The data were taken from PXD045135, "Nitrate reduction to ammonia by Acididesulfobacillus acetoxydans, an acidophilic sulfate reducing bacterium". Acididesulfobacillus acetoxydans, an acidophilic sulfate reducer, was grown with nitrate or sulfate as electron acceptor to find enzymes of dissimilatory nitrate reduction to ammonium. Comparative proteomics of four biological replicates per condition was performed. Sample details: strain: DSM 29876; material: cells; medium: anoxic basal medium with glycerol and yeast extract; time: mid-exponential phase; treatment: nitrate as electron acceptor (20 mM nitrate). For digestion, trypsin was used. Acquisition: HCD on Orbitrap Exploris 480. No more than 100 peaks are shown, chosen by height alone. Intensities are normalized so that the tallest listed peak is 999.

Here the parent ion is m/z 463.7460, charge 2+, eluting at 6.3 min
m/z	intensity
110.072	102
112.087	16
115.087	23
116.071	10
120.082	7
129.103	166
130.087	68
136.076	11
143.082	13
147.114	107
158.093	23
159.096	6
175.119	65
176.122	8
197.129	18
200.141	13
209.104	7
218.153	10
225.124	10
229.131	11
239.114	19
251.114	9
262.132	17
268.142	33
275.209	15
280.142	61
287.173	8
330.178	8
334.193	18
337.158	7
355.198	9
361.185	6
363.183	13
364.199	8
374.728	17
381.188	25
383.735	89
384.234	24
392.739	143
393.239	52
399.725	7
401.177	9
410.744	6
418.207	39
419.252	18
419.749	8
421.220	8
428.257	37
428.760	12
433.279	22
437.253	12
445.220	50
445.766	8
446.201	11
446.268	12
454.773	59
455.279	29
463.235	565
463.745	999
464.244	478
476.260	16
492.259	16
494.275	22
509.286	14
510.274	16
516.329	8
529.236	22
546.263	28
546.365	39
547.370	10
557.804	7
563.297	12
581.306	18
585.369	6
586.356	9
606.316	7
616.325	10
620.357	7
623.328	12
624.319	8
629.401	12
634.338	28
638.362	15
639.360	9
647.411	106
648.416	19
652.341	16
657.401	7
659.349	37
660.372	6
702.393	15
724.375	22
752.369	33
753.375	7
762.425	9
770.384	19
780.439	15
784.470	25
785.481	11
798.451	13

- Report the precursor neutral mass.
  The expression (m/z − 1.00728) × 2 evaluates to 925.477 Da.

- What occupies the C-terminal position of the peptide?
  Arginine, written R.

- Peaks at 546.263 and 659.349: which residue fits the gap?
  Observed difference: 113.086. Matching residue: leucine or isoleucine (L/I). Residue mass: 113.084.

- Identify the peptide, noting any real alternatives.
    (-17.03)-QRLQGGER - 99%

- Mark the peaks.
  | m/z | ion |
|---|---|
| 463.745 | precursor^2 |
| 464.244 | precursor^2 M+1 |
| 175.119 | y1 |
| 418.207 | y4 |
| 659.349 | y6 |
| 268.142 | b2 |
| 752.369 | b7 |
| 546.263 | y5 |
| 158.093 | y1-NH3 |
| 724.375 | a7 |
| 529.236 | y5-NH3 |
| 492.259 | b4-NH3 |
| 112.087 | Imm-R-NH3 |
| 509.286 | b4 |
| 623.328 | b6 |
| 251.114 | b2-NH3 |
| 401.177 | y4-NH3 |
| 176.122 | y1 M+1 |
| 364.199 | b3-NH3 |
| 330.178 | y6^2 |
| 753.375 | b7 M+1 |
| 361.185 | y3 |
| 159.096 | y1-NH3 M+1 |

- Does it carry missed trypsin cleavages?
  No cut occurred after R2, so the count is 1.

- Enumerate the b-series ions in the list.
  b2, b4, b6 and b7.

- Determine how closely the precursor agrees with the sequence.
  Against the calculated m/z of 463.7438, the error is +4.8 ppm.